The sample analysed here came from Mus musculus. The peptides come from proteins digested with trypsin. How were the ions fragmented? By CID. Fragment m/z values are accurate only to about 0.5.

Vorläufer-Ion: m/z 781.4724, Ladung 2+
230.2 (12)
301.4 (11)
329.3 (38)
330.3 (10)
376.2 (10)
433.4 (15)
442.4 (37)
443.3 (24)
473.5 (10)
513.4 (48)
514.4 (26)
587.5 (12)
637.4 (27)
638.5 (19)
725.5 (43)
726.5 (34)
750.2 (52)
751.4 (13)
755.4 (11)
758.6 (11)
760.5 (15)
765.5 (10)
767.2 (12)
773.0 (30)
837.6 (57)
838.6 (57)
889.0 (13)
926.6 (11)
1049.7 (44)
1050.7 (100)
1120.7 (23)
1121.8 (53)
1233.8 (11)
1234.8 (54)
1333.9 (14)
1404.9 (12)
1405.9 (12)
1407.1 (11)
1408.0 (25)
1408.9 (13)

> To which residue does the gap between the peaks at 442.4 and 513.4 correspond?
The residue matching the gap of 71.0 is alanine (A), residue mass 71.0.

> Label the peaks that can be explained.
433.4 y(2); 637.4 y(4); 837.6 y(6); 1049.7 y(8); 1120.7 y(9); 1233.8 y(10); 329.3 b(1); 442.4 b(2); 513.4 b(3); 725.5 b(5); 301.4 a(1); 376.2 y(1) or y(5) 2+

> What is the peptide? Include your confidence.
* [+229.1629]-VIAPDSIGFGK[+229.1629] (very high, 99%)